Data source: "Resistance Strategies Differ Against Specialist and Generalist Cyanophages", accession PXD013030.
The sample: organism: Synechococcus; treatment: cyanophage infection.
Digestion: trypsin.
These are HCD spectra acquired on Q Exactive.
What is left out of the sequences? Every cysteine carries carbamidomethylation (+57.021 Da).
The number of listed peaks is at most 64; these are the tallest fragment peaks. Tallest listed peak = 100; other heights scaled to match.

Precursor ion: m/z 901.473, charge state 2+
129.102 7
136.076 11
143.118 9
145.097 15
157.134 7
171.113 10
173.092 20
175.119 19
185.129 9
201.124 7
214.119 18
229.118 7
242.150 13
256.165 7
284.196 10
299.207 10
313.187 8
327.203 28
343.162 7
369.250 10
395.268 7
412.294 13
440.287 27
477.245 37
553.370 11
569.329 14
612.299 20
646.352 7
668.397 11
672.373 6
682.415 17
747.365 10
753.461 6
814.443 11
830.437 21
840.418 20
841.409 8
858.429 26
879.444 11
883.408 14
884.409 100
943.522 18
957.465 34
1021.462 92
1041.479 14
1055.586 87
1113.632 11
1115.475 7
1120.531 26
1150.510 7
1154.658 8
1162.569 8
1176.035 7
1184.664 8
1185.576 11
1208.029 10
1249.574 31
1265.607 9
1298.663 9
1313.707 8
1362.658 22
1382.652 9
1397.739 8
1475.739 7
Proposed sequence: AAALLLEVPEM[+15.9949]ASSVER
Conf.: almost certain, 99%
Other candidates: none in contention
PTMs: oxidation on M11 | Theoretical neutral mass: 1800.9292 Da | Matched intensity: 38% | Bonds covered: 8 of 16 | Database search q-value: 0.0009 | Order not fixed by the main ion series: P9-E16
What each peak is:
129.102 7 ?
136.076 11 ?
143.118 9 ?
145.097 15 ?
157.134 7 ?
171.113 10 ?
173.092 20 ?
175.119 19 y1
185.129 9 ?
201.124 7 ?
214.119 18 b3
229.118 7 ?
242.150 13 ?
256.165 7 int. AAL
284.196 10 ?
299.207 10 a4
313.187 8 ?
327.203 28 b4
343.162 7 ?
369.250 10 int. AALL
395.268 7 ?
412.294 13 a5
440.287 27 b5
477.245 37 ?
553.370 11 b6
569.329 14 ?
612.299 20 ?
646.352 7 ?
668.397 11 ?
672.373 6 ?
682.415 17 b7
747.365 10 ?
753.461 6 ?
814.443 11 ?
830.437 21 y15++
840.418 20 ?
841.409 8 ?
858.429 26 ?
879.444 11 ?
883.408 14 ?
884.409 100 ?
943.522 18 ?
957.465 34 y9-CH4SO
1021.462 92 y9
1041.479 14 ?
1055.586 87 ?
1113.632 11 ?
1115.475 7 ?
1120.531 26 y10
1150.510 7 ?
1154.658 8 ?
1162.569 8 ?
1176.035 7 ?
1184.664 8 ?
1185.576 11 y11-CH4SO
1208.029 10 ?
1249.574 31 y11
1265.607 9 ?
1298.663 9 y12-CH4SO
1313.707 8 ?
1362.658 22 y12
1382.652 9 ?
1397.739 8 ?
1475.739 7 y13